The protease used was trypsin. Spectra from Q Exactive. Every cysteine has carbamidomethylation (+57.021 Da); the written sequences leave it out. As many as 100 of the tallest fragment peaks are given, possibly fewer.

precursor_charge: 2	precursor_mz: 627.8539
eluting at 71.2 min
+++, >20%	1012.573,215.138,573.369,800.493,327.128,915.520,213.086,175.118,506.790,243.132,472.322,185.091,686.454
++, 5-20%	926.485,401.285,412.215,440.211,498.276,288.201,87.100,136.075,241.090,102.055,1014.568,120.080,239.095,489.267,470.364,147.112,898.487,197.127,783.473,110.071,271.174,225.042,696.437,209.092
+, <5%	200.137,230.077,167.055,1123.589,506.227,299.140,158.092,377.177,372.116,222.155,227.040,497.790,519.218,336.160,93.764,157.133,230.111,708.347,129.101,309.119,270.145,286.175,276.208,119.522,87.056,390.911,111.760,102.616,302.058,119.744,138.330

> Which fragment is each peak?
175.118  y1
288.201  y2
401.285  y3
472.322  y4
573.369  y5
686.454  y6
800.493  y7
915.520  y8
1012.573  y9
506.790  y9^2+
243.132  b2
158.092  y1-17
271.174  y2-17
783.473  y7-17
898.487  y8-17
497.790  y9-18^2+
498.276  y9-17^2+
215.138  a2
185.091  internal PD-28
213.086  internal PD
230.077  internal DN
286.175  internal LTA
327.128  internal PDN
440.211  internal PDNL
87.056  Imm-N
102.055  Imm-E

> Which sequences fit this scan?
IEPDNLTALIR (near certain, 99%)